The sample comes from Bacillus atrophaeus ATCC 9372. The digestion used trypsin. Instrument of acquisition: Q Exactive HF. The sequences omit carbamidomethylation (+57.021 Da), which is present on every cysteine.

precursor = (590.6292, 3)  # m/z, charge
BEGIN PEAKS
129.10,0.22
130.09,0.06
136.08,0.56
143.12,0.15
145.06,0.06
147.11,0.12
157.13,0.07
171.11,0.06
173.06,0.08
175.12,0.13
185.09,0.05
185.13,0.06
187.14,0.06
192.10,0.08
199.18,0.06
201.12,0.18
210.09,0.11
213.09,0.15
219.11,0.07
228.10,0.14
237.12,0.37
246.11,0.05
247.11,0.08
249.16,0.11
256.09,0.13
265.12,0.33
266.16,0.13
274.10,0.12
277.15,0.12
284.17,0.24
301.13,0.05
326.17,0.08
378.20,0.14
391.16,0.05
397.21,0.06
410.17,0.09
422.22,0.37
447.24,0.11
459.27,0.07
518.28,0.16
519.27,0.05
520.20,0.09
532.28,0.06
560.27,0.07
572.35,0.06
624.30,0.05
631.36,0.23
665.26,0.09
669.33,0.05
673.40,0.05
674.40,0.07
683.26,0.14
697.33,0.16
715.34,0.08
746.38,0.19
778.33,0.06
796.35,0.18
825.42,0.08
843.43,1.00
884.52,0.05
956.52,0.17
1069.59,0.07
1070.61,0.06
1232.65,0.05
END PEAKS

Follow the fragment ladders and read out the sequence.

A precursor at m/z 590.6292 with charge 3+ means a neutral mass of 1768.866 Da.

The y series is read from the C-terminus and starts from water plus a proton (19.018):
y1 147.11: +128.09 = K
y2 284.17: +137.06 = H
y3 447.24: +163.07 = Y
y4 518.28: +71.04 = A
y5 631.36: +113.08 = L/I
y6 746.38: +115.02 = D
y7 843.43: +97.05 = P
y8 956.52: +113.09 = L/I
y9 1069.59: +113.07 = L/I
y10 1232.65: +163.06 = Y
Step from the final y ion to the whole peptide (MH+): 537.22 = an open gap

From a start of one proton (1.007), the b ions read from the N-terminal end:
b2 173.06: +172.05 = possibly D + G
b3 274.10: +101.04 = T

Between the cleavages of b 274.10 and y 1232.65, by the precursor mass: 264.13 = possibly T + Y

These steps get as far as <172.05>T<264.13>YLLPDLAYHK, leaving the gaps open. L stands for leucine or isoleucine, which have the same mass.

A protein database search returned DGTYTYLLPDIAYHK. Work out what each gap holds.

172.05 = DG (calculated 172.048)
264.13 = YT (calculated 264.111)
Its calculated mass is 1768.867 Da, and the precursor gives 1768.866.

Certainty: 99%
Interpreted peaks:
y1: 147.11
y2: 284.17
y3: 447.24
y4: 518.28
y5: 631.36
y6: 746.38
y7: 843.43
y7^2: 422.22
y8: 956.52
y9: 1069.59
y10: 1232.65
b2: 173.06
b3: 274.10
y1-H2O: 129.10
y1-NH3: 130.09
y2-H2O: 266.16
y7-H2O: 825.42
b3-H2O: 256.09
b5-H2O: 520.20
b6-H2O: 683.26
b7-H2O: 796.35
a2: 145.06
a3: 246.11
int. IA-CO: 157.13
int. PD-CO: 185.09
int. IA: 185.13
int. PD: 213.09
int. TY-CO: 237.12
int. TY-H2O: 247.11
int. YL-CO: 249.16
int. TY: 265.12
int. YL: 277.15
int. YH: 301.13
int. LPD: 326.17
int. TYL: 378.20
int. PDIA: 397.21
int. PDIAY: 560.27
int. PDIAYH: 697.33
imm. Y: 136.08